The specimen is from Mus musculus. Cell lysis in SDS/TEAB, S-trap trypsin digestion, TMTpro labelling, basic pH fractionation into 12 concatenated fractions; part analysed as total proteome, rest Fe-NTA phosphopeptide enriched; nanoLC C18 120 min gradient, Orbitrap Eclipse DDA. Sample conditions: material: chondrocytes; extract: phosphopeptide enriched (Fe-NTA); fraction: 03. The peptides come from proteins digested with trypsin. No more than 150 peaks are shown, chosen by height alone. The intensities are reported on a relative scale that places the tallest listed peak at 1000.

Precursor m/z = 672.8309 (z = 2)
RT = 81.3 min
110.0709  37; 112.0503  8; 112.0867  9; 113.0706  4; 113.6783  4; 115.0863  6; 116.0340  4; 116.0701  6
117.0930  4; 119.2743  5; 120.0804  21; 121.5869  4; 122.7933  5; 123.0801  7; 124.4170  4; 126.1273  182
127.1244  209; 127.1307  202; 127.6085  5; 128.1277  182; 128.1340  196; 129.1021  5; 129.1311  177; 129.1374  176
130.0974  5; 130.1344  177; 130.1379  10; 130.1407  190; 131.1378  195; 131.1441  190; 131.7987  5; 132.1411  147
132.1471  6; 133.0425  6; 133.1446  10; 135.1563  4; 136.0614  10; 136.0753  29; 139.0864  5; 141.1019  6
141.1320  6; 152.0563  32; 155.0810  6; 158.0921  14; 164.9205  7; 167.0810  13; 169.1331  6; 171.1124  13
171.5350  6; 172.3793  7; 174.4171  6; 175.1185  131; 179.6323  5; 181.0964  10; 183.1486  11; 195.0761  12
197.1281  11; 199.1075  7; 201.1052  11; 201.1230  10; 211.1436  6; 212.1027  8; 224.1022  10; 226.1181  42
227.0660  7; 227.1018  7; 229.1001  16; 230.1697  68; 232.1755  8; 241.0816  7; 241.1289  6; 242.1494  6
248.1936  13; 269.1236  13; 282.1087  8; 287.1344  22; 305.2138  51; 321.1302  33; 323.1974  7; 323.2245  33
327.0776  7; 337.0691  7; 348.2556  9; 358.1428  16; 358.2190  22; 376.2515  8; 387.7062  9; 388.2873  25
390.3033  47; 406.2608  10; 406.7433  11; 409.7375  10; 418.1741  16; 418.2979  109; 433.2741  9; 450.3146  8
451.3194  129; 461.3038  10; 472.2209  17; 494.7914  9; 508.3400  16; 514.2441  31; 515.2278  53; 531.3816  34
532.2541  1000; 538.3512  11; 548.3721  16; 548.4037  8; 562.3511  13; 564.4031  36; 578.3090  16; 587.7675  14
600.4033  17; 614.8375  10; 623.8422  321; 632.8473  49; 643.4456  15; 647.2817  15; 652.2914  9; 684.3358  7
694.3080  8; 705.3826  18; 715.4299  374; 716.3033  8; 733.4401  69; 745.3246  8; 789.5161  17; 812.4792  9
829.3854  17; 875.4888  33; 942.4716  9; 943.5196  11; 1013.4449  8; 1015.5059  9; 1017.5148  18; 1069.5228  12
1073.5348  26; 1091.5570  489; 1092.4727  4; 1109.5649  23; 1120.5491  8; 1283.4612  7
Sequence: [TMTpro]-LIS[Phospho]DPMER
Conf.: near certain, 99%
Lower-ranked matches: -
PTMs: a TMTpro tag on the N-terminus and phosphorylation on S3 | Monoisotopic mass: 1343.6481 Da | Share of listed intensity explained: 70% | Bonds covered: 5 of 7 | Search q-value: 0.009 | Measured neutral mass: 1343.647 Da
Matched peaks: R-NH3 immonium at 112.0867, reporter ion at 126.1273, reporter ion at 127.1244, reporter ion at 127.1307, reporter ion at 128.1277, reporter ion at 128.1340, reporter ion at 129.1311, reporter ion at 129.1374, reporter ion at 130.1344, reporter ion at 130.1379, reporter ion at 130.1407, reporter ion at 131.1378, reporter ion at 131.1441, reporter ion at 132.1411, reporter ion at 132.1471, reporter ion at 133.1446, reporter ion at 135.1563, y1-NH3 at 158.0921, y1 at 175.1185, internal PM-CO at 201.1052, internal PM at 229.1001, y2-NH3 at 287.1344, whole tag at 305.2138, internal PME at 358.1428, a1 at 390.3033, y3-NH3 at 418.1741, b1 at 418.2979, y4-H2O at 514.2441, y4-NH3 at 515.2278, b2 at 531.3816, y4 at 532.2541, b3-H3PO4 at 600.4033, parent-H3PO4++ at 623.8422, y5 at 647.2817, b4-H3PO4 at 715.4299, y6-H3PO4 at 716.3033, b5-H3PO4 at 812.4792, y7-H3PO4 at 829.3854, b6-H3PO4 at 943.5196